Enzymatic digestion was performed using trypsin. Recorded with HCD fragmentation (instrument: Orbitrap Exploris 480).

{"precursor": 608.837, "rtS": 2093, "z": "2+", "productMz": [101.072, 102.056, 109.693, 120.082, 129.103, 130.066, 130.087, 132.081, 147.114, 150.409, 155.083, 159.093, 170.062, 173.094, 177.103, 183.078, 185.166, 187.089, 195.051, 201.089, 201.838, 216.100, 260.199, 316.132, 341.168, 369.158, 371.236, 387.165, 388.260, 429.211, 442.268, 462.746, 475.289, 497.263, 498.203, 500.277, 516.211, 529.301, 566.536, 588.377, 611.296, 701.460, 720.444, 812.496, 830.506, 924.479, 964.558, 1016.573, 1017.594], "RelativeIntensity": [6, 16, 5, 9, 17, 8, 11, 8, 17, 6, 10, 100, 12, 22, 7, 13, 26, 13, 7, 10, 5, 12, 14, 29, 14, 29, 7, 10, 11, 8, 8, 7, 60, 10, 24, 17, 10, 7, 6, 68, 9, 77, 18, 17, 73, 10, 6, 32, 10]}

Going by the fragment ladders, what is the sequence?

A neutral mass of 1215.659 Da follows from the precursor at m/z 608.837 with charge 2+.

y ladder, read from the C-terminal end, beginning with water plus a proton (19.018):
y1 147.114: +128.096 = K
y2 260.199: +113.085 = L/I
y3 388.260: +128.061 = Q
y4 475.289: +87.029 = S
y5 588.377: +113.088 = L/I
y6 701.460: +113.083 = L/I
y7 830.506: +129.046 = E
y8 1016.573: +186.067 = W
MH+ exceeds the last y ion by 200.09, corresponding to a gap consistent with A + E

b fragments, read from the N-terminus, starting with one proton (1.007):
b2 201.089: +200.082 = a gap consistent with A + E, or C + P
b3 387.165: +186.076 = W
b4 516.211: +129.046 = E

These singly charged ions give only part of the sequence: [gap 200.082]WELLSQLK. L stands for leucine or isoleucine, which have the same mass.

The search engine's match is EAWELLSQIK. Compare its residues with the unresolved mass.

EA accounts for the 200.082 gap (calc. 200.080).
Total: 1215.650 Da calculated, 1215.659 Da from the precursor.

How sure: confident, 99%
Annotation: 147.114 y1, 260.199 y2, 388.260 y3, 475.289 y4, 588.377 y5, 701.460 y6, 830.506 y7, 1016.573 y8, 201.089 b2, 387.165 b3, 516.211 b4, 129.103 y1-H2O, 130.087 y1-NH3, 371.236 y3-NH3, 812.496 y7-H2O, 500.277 y8-NH3++, 183.078 b2-H2O, 369.158 b3-H2O, 498.203 b4-H2O, 611.296 b5-H2O, 102.056 a1, 173.094 a2, 216.100 int. SQ, 316.132 int. WE, 442.268 int. LLSQ, 101.072 Imm-Q, 159.093 Imm-W